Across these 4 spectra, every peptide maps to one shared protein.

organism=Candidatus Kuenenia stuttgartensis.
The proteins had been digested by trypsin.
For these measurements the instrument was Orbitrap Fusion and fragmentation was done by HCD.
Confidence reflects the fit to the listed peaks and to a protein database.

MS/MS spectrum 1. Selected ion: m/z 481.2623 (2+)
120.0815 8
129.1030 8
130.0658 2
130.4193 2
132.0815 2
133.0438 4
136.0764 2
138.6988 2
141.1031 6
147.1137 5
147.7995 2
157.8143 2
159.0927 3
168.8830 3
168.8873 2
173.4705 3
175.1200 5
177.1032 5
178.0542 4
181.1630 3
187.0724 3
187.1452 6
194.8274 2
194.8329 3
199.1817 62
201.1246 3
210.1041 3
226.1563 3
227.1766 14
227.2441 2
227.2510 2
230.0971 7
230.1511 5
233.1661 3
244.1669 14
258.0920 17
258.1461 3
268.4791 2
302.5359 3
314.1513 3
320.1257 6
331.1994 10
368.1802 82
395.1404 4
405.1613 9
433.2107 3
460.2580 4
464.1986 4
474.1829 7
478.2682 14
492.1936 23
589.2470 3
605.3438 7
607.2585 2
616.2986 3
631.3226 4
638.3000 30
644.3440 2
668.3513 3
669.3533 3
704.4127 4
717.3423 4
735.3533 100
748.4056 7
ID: LLPC[Carbamidomethyl]FSPK
Reliability: 0.99
Alternatives: none
Fragment assignments: 735.3533 -> y6, 368.1802 -> y6 2+, 199.1817 -> a2, 638.3000 -> y5, 492.1936 -> int(PC[Carbamidomethyl]FS), 258.0920 -> int(PC[Carbamidomethyl]), 244.1669 -> y2, 478.2682 -> y4, 227.1766 -> b2, 331.1994 -> y3, 405.1613 -> int(PC[Carbamidomethyl]F), 120.0815 -> imm F, 129.1030 -> y1-H2O, 230.0971 -> int(PC[Carbamidomethyl]-CO), 147.1137 -> y1, 133.0438 -> imm C(cam), 717.3423 -> y6-H2O, 395.1404 -> int(C[Carbamidomethyl]FS), 460.2580 -> y4-H2O, 226.1563 -> y2-H2O, 589.2470 -> int(PC[Carbamidomethyl]FSP)

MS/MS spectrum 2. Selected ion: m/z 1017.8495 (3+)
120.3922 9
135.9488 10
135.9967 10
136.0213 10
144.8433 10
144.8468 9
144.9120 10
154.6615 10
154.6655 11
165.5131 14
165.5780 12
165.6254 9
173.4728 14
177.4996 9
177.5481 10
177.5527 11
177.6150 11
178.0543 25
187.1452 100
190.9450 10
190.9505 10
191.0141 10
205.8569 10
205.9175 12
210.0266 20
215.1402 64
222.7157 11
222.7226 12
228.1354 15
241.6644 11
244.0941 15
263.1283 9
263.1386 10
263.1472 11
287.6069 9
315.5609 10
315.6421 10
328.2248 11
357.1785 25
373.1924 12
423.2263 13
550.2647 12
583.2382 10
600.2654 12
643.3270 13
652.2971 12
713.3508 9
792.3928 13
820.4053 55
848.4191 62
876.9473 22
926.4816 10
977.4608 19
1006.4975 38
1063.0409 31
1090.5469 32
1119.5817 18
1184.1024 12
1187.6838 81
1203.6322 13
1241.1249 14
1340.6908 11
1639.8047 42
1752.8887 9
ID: TILNENELIC[Carbamidomethyl]VLPSDHIIEPVNDFEK
Reliability: 0.99
Alternatives: none
Fragment assignments: 187.1452 -> a2, 215.1402 -> b2, 848.4191 -> y7, 820.4053 -> y14 2+, 1639.8047 -> y14, 1006.4975 -> y17 2+, 1090.5469 -> y9, 1063.0409 -> y18 2+, 357.1785 -> int(LNE), 876.9473 -> y15 2+, 977.4608 -> y8, 1119.5817 -> y19 2+, 228.1354 -> int(LN), 244.0941 -> int(NE), 1241.1249 -> y21 2+, 423.2263 -> y3, 1203.6322 -> y10, 550.2647 -> int(PSDHI), 1184.1024 -> y20 2+, 373.1924 -> int(IC[Carbamidomethyl]V), 652.2971 -> y5, 328.2248 -> b3, 1340.6908 -> y11, 926.4816 -> y16 2+, 1752.8887 -> y15

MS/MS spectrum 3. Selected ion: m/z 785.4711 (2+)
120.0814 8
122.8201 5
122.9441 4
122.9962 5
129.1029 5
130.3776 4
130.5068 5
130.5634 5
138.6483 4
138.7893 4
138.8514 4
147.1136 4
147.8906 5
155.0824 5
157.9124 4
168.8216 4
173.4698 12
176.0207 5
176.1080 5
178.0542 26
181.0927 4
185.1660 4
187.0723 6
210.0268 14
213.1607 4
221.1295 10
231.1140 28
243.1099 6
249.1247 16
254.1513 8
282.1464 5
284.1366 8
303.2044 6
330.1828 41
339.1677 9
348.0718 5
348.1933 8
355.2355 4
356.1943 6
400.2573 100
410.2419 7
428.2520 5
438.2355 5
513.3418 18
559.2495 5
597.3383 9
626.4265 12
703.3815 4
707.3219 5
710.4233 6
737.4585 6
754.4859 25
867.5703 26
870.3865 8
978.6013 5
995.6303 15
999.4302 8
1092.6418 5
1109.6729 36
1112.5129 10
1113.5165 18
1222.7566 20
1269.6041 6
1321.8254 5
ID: FTVLNQIQLLPGVK
Reliability: 0.99
Alternatives: none
Fragment assignments: 400.2573 -> y4, 330.1828 -> b3-H2O, 1109.6729 -> y10, 231.1140 -> b2-H2O, 867.5703 -> y8, 754.4859 -> y7, 1222.7566 -> y11, 513.3418 -> y5, 249.1247 -> b2, 995.6303 -> y9, 626.4265 -> y6, 221.1295 -> a2, 120.0814 -> imm F, 348.1933 -> b3, 254.1513 -> int(PGV), 356.1943 -> int(LNQ), 303.2044 -> y3, 737.4585 -> y7-NH3, 243.1099 -> int(NQ), 129.1029 -> y1-H2O, 1321.8254 -> y12, 428.2520 -> int(TVLN), 1092.6418 -> y10-NH3, 978.6013 -> y9-NH3, 155.0824 -> int(PG), 185.1660 -> int(VL-CO), 147.1136 -> y1, 213.1607 -> int(VL), 703.3815 -> b6, 355.2355 -> int(IQL)

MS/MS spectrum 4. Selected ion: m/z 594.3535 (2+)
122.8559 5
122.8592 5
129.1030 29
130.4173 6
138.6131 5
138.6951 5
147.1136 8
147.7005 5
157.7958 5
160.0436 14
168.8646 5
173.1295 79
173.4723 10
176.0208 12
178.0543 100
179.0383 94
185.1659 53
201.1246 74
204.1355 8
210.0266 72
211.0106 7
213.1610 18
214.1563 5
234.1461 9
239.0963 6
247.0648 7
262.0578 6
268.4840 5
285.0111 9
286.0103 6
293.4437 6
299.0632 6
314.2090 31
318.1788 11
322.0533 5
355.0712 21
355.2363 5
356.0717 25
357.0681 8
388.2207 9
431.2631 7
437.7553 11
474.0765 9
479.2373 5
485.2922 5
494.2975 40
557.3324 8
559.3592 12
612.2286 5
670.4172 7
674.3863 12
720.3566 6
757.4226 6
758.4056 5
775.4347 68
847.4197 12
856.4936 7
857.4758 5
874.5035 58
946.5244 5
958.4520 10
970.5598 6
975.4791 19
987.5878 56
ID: TVIVTDKINGK
Reliability: 0.99
Alternatives: none
Fragment assignments: 173.1295 -> a2, 201.1246 -> b2, 775.4347 -> y7, 874.5035 -> y8, 987.5878 -> y9, 185.1659 -> int(VI-CO), 494.2975 -> y9 2+, 314.2090 -> b3, 129.1030 -> y1-H2O, 213.1610 -> int(VI), 674.3863 -> y6, 559.3592 -> y5, 437.7553 -> y8 2+, 318.1788 -> y3, 388.2207 -> y7 2+, 147.1136 -> y1, 204.1355 -> y2, 856.4936 -> y8-H2O, 431.2631 -> y4, 970.5598 -> y9-NH3, 757.4226 -> y7-H2O, 857.4758 -> y8-NH3, 758.4056 -> y7-NH3, 485.2922 -> y9-H2O 2+

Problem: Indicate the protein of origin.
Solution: mannose-1-phosphate guanylyltransferase (cpsB, A0A2C9CKK9, Kuenenia stuttgartiensis).

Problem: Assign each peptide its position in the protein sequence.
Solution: TVIVTDKINGK (7-17), LLPCFSPK (58-65), FTVLNQIQLLPGVK (77-90), TILNENELICVLPSDHIIEPVNDFEK (125-150).

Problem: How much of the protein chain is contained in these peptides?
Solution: 59 of 478 residues covered (12%).